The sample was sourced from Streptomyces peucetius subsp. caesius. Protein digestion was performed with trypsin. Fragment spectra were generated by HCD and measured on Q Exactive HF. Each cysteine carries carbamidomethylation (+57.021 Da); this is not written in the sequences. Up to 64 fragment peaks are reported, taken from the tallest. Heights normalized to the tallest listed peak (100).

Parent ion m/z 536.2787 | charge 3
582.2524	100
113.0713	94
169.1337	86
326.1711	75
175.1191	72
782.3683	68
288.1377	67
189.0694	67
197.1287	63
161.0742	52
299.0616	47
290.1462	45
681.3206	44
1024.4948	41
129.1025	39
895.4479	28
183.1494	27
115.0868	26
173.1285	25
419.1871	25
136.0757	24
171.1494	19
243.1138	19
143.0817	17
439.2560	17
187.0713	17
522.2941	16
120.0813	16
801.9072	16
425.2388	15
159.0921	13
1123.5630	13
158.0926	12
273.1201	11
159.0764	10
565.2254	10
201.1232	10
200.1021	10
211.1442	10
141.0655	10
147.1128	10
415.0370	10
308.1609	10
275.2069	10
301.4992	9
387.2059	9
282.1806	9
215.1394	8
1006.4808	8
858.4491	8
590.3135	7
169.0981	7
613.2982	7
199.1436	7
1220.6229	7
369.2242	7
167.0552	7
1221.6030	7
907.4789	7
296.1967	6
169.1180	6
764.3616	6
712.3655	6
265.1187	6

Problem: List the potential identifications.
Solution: GMVVPVEITVYEDR (prob. 99%)

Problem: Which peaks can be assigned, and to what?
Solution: 175.12 (y1) | 290.15 (y2) | 419.19 (y3) | 582.25 (y4) | 681.32 (y5) | 782.37 (y6) | 895.45 (y7) | 1024.49 (y8) | 1123.56 (y9) | 1220.62 (y10) | 189.07 (b2) | 288.14 (b3) | 387.21 (b4) | 712.37 (b7) | 158.09 (y1-NH3) | 273.12 (y2-NH3) | 565.23 (y4-NH3) | 764.36 (y6-H2O) | 1006.48 (y8-H2O) | 161.07 (a2) | 169.13 (int. VP-CO) | 171.15 (int. VV-CO) | 173.13 (int. TV-CO) | 197.13 (int. VP) | 199.14 (int. VV) | 201.12 (int. TV) | 215.14 (int. IT) | 296.20 (int. VVP) | 308.16 (int. PVE-H2O) | 326.17 (int. PVE) | 425.24 (int. VPVE) | 439.26 (int. PVEI) | 136.08 (immonium Y)

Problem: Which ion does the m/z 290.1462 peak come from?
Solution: m/z 290.1462 = y2; the last 2 residues (DR), charge 1+.

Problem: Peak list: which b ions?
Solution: b2, b3, b4 and b7.